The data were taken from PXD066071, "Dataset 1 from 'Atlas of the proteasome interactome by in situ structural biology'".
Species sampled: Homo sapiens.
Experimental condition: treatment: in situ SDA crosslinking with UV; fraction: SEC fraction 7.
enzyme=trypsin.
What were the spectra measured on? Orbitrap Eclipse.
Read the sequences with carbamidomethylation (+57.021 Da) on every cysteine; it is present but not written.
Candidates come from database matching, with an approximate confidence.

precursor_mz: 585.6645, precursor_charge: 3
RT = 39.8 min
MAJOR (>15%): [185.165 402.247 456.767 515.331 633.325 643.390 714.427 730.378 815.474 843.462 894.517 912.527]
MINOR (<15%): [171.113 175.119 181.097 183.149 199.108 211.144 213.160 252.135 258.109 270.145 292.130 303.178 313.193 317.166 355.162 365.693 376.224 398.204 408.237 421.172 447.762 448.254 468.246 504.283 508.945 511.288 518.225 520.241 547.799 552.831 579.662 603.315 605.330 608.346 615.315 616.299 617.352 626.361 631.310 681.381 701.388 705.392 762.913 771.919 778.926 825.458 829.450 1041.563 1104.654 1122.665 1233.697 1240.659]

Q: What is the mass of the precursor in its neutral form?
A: It is 1753.972 Da, since (m/z − 1.00728) × 3 gives that value.

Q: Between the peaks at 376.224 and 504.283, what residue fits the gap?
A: Difference 128.059, in line with glutamine (Q) (residue mass 128.059).

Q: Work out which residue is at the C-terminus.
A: Arginine (R).

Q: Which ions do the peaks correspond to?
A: y1 at 175.119, y2 at 303.178, y3 at 402.247, y4 at 515.331, y5 at 643.390, y6 at 714.427, y7 at 815.474, y7++ at 408.237, y8 at 912.527, y8++ at 456.767, y10 at 1122.665, y11++ at 626.361, y13++ at 771.919, b2 at 213.160, b3 at 376.224, b4 at 504.283, b5 at 633.325, b6 at 730.378, b7 at 843.462, b9 at 1041.563, b11 at 1240.659, y8-H2O at 894.517, y8-H2O++ at 447.762, y8-NH3++ at 448.254, y10-H2O at 1104.654, y10-H2O++ at 552.831, y11-H2O at 1233.697, y11-H2O++ at 617.352, y12-H2O++ at 681.381, y13-H2O++ at 762.913, b5-H2O at 615.315, b5-NH3 at 616.299, b7-H2O at 825.458, a2 at 185.165, a5 at 605.330, prec-H2O+++ at 579.662, PT-CO internal at 171.113, PT-H2O internal at 181.097, PI-CO internal at 183.149, PT internal at 199.108, PI internal at 211.144, PTA-H2O internal at 252.135, QE internal at 258.109, PTA internal at 270.145, YQ internal at 292.130, QEP internal at 355.162, PTAQ internal at 398.204, YQE internal at 421.172, QEPI internal at 468.246, PTAQL internal at 511.288, YQEP internal at 518.225, VYQE internal at 520.241, PIPTAQ internal at 608.346

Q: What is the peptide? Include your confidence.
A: LVYQEPIPTAQLVQR (99%)

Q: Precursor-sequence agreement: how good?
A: The error is -0.6 ppm, given a calculated m/z of 585.6648.

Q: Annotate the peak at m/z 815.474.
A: m/z 815.474 is due to y7, that is, the last 7 residues (TAQLVQR), charge 1+.

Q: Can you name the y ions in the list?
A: y1, y2, y3, y4, y5, y6, y7, y8, y10, y11 and y13.

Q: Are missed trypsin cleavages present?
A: No missed cleavages.